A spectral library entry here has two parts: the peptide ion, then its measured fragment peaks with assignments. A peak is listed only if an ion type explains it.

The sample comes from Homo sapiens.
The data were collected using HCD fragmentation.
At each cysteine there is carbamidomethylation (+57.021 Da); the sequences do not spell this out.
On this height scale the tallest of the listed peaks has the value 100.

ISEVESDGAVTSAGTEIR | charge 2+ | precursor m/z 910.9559
834.442: 100 = y8+
1263.643: 57 = y13+
933.510: 52 = y9+
1061.568: 48 = y11+
1392.669: 42 = y14+
1176.592: 40 = y12+
733.384: 37 = y7+
312.157: 34 = b3-H2O+
316.154: 30 = internal-SEV
330.168: 17 = b3+
229.119: 13 = internal-EV
445.196: 11 = internal-SEVE
201.124: 11 = b2+
288.204: 9 = y2+
P(correct): 99%

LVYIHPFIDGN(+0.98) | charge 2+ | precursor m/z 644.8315
185.165: 100 = a2+
414.213: 32 = internal-YIH
663.297: 31 = y6+
213.160: 29 = b2+
1076.506: 20 = y9+
191.066: 19 = y2+
134.045: 18 = y1+
245.128: 14 = internal-PF
173.056: 12 = y2-H2O+
473.240: 11 = internal-PFID
136.076: 10 = immonium Y
235.120: 10 = internal-HP
626.367: 9 = b5+
376.225: 9 = b3+
782.346: 8 = y7-H2O+
358.212: 7 = b3-H2O+
288.083: 7 = y3-H2O+
800.362: 6 = y7+
598.374: 5 = a5+
217.134: 5 = internal-PF-CO
870.486: 5 = b7+
306.093: 4 = y3+
419.177: 3 = y4+
513.283: 3 = internal-VYIH
251.150: 3 = internal-IH
913.439: 3 = y8+
983.571: 3 = b8+
1058.496: 3 = y9-H2O+
382.188: 3 = internal-HPF
229.118: 3 = internal-ID
566.248: 1 = y5+
1099.598: 1 = b9+ iso1
401.170: 1 = y4-H2O+
1175.573: 1 = y10+
1098.596: 1 = b9+
120.081: 1 = immonium F
P(correct): 99%

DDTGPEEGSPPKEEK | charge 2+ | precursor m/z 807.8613
727.400: 100 = y6+
871.452: 45 = y8+
613.801: 26 = y11++
709.387: 26 = y6-H2O+
642.308: 25 = y12++
692.830: 22 = y13++
323.208: 21 = internal-PPK
1000.497: 19 = y9+
1226.591: 18 = y11+
227.102: 17 = internal-PE
413.168: 17 = internal-GPEE
356.145: 16 = internal-PEE
258.146: 15 = y2-H2O+
814.435: 9 = y7+
683.826: 9 = y13-H2O++
276.155: 9 = y2+
371.120: 8 = b4-H2O+
982.480: 8 = y9-H2O+
387.188: 8 = y3-H2O+
129.103: 7 = y1-H2O+
1129.547: 7 = y10+
556.267: 7 = y10-H2O++
630.340: 7 = y5+
231.061: 7 = b2+
581.294: 6 = internal-PPKEE
744.263: 5 = b7+
130.087: 5 = y1-NH3+
284.125: 5 = internal-GPE
155.082: 4 = internal-GP
405.195: 4 = y3+
147.114: 4 = y1+
P(correct): 99%

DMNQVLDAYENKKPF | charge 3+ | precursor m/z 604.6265
219.080: 100 = a2+
263.139: 72 = y2+
612.818: 40 = y10++
243.109: 35 = internal-NQ
662.353: 27 = y11++
247.075: 23 = b2+
136.076: 19 = immonium Y
556.275: 16 = y9++
342.178: 16 = internal-NQV
783.397: 15 = y13++
1111.540: 15 = y9+
1224.629: 15 = y10+
925.480: 12 = y7+
717.869: 11 = y12-NH3++
774.889: 10 = y13-NH3++
361.116: 10 = b3+
498.762: 10 = y8++
391.233: 9 = y3+
996.508: 9 = y8+
489.180: 8 = b4+
463.244: 7 = y7++
633.374: 7 = y5+
104.053: 6 = immonium M
228.135: 6 = internal-QV
775.379: 6 = b13++
243.147: 6 = internal-NK
185.166: 5 = internal-VL-CO
1324.695: 5 = y11+ iso1
200.139: 5 = internal-QV-CO
120.081: 5 = immonium F
371.240: 5 = internal-NKK
1323.695: 5 = y11+
229.118: 4 = internal-LD
500.281: 4 = internal-ENKK
201.122: 4 = internal-LD-CO
717.368: 3 = y12-H2O++
300.157: 3 = internal-LDA
372.190: 3 = internal-ENK
744.405: 3 = y6-H2O+
328.188: 3 = internal-VLD
246.089: 3 = internal-MN
213.159: 2 = internal-VL
P(correct): 99%